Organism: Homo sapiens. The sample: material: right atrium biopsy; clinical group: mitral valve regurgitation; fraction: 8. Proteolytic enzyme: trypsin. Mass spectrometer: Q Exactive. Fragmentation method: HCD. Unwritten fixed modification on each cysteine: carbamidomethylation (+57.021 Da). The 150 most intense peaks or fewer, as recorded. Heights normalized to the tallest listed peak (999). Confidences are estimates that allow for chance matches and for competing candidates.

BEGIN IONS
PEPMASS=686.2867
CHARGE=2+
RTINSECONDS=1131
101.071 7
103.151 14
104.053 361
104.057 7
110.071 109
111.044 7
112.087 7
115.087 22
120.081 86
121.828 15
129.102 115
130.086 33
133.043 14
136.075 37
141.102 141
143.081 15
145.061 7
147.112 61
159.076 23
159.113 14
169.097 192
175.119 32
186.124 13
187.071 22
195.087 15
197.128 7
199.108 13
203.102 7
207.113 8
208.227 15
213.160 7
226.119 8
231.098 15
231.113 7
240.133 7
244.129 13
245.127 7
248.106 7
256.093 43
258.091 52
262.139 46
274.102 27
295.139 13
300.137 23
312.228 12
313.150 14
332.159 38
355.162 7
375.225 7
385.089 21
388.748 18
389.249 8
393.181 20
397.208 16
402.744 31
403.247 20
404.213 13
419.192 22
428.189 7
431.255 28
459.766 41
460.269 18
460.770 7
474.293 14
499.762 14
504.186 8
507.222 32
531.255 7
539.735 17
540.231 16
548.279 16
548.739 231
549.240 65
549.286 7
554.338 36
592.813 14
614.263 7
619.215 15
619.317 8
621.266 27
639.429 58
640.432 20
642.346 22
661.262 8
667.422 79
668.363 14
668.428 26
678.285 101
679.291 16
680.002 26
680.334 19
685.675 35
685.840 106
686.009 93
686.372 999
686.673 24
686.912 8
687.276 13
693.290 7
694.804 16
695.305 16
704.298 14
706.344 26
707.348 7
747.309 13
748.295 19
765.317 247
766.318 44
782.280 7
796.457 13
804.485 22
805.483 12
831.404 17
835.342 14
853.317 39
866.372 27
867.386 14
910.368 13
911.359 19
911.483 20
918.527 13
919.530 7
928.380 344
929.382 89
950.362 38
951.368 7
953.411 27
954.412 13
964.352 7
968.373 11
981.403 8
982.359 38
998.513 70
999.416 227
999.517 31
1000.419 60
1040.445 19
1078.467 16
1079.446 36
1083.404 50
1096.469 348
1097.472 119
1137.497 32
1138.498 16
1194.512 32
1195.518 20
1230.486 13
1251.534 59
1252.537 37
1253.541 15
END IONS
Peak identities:
mz,ion
147.11,y1
262.14,y2
393.18,y3
507.22,y4
621.27,y5
678.29,y6
765.32,y7
928.38,y8
999.42,y9
1096.47,y10
548.74,y10 2+
614.26,y11 2+
145.06,b2
129.10,y1-H2O
130.09,y1-NH3
244.13,y2-H2O
661.26,y6-NH3
747.31,y7-H2O
748.30,y7-NH3
910.37,y8-H2O
911.36,y8-NH3
981.40,y9-H2O
1078.47,y10-H2O
1079.45,y10-NH3
539.74,y10-H2O 2+
258.09,b3-H2O
248.11,a3
141.10,internal PA-CO
169.10,internal PA
300.14,internal MPA
332.16,internal PAY
419.19,internal PAYS
104.05,imm M
136.08,imm Y
549.24,y10 2+ iso1
679.29,y6 iso1
766.32,y7 iso1
929.38,y8 iso1
1000.42,y9 iso1
1097.47,y10 iso1
Peptide matches:
#1 GSMPAYSGNNMDK, probability 0.99
Modified residues: none | Elemental formula: C55H86N16O21S2 | Precursor error: -0.5 ppm | Explained intensity: 49% | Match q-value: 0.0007 | From protein: Plasma membrane ascorbate-dependent reductase CYBRD1 (CYBRD1, Q53TN4) | Stretches of unproven order: G1-S2